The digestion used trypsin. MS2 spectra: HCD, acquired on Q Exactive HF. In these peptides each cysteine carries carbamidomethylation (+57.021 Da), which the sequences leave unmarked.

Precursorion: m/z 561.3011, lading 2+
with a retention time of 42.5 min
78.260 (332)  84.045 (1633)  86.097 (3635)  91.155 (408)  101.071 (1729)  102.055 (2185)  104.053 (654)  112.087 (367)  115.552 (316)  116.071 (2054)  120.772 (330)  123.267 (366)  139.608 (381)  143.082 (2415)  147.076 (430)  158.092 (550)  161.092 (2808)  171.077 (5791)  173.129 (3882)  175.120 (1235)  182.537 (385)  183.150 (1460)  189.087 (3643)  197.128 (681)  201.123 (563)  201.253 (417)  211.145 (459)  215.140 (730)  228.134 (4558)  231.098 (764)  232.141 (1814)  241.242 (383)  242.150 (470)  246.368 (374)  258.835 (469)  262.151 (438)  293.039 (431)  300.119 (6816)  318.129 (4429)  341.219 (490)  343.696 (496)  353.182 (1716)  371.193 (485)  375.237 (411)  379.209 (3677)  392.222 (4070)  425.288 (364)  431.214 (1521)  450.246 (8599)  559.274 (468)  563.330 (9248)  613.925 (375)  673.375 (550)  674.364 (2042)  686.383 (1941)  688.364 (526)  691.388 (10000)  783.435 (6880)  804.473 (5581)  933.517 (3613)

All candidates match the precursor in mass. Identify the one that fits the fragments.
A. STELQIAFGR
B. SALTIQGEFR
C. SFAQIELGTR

A, that is, STELQIAFGR. Matched b and y ion counts: 12 for A, 1 for B and 1 for C.

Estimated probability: 99%
Fragment assignments: 175.120 -> y1 +R | 232.141 -> y2 +G | 379.209 -> y3 +F | 450.246 -> y4 +A | 563.330 -> y5 +I | 691.388 -> y6 +Q | 804.473 -> y7 +L | 933.517 -> y8 +E | 189.087 -> b2 +ST | 318.129 -> b3 +E | 431.214 -> b4 +L | 559.274 -> b5 +Q | 158.092 -> y1-NH3 | 674.364 -> y6-NH3 | 171.077 -> b2-H2O | 300.119 -> b3-H2O | 161.092 -> a2 | 231.098 -> TE internal | 242.150 -> LQ internal | 353.182 -> ELQ-H2O internal | 371.193 -> ELQ internal | 84.045 -> E-H2O immonium | 86.097 -> L/I immonium | 101.071 -> Q immonium | 102.055 -> E immonium | 112.087 -> R-NH3 immonium